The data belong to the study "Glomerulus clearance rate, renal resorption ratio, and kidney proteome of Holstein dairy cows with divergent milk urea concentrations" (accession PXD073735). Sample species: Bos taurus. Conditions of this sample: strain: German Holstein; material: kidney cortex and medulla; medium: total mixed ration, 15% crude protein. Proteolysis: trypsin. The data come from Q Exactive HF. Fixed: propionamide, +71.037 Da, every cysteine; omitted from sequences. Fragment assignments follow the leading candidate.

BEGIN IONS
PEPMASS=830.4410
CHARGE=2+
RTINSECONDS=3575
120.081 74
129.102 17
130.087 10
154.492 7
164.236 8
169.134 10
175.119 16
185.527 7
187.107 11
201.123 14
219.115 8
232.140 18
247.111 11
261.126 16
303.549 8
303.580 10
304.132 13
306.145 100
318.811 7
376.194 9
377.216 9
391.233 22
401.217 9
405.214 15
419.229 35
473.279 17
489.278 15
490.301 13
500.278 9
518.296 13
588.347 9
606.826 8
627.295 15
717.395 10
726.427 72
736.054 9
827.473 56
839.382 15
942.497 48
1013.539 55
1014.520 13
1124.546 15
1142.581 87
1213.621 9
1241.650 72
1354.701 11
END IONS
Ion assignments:
175.119	y_1 +R
232.140	y_2 +G
473.279	y_4 +QI
726.427	y_7 +PGV
827.473	y_8 +T
942.497	y_9 +D
1013.539	y_10 +A
1142.581	y_11 +E
1241.650	y_12 +V
306.145	b_3 +TGF
419.229	b_4 +I
518.296	b_5 +V
401.217	b_4-H2O
391.233	a_4
490.301	a_5
120.081	Imm-F
First choice: TGFIVEADTPGVQIGR
ID confidence: 99%
Mods: none
Formula: C73H118N20O24
Monoisotopic mass: 1658.8628 Da
Precursor error: +2.8 ppm
Intensity explained: 68%
Backbone bonds with an ion: 10 of 15
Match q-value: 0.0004
Organism: Bos taurus
Stretches of unproven order: T1-F3, P10-V12, Q13-I14